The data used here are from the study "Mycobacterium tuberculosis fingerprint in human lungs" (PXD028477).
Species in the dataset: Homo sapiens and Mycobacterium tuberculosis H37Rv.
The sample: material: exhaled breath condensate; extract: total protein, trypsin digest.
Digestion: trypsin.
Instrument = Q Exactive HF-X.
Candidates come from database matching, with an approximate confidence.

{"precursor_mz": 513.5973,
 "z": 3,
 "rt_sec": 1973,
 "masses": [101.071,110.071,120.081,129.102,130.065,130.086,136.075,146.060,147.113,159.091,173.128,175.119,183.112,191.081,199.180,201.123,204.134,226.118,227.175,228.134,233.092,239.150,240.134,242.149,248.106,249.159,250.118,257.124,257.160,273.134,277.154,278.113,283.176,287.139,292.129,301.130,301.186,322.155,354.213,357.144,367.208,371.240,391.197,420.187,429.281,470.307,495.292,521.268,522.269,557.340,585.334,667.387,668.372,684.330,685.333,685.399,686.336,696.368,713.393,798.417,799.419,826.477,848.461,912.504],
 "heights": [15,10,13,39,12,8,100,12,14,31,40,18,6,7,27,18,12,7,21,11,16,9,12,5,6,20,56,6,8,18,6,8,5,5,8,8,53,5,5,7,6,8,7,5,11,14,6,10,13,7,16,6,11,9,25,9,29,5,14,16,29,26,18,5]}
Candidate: NYLNWYQQKPGK
P(correct): 99%
Molecular formula: C72H103N19O19
Calculated mass: 1537.7678 Da
Error: +1.5 ppm
Explained intensity: 42%
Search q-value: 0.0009
Measured neutral mass: 1537.770 Da
Peptide ends: one end was not made by the enzyme
Peak labels:
  147.113 y1
  204.134 y2
  301.186 y3
  429.281 y4
  557.340 y5
  685.399 y6
  848.461 y7
  278.113 b2
  391.197 b3
  129.102 y1-H2O
  130.086 y1-NH3
  283.176 y3-H2O
  668.372 y6-NH3
  250.118 a2
  354.213 internal-QKP
  420.187 internal-YQQ
  101.071 imm(Q)
  136.075 imm(Y)
  159.091 imm(W)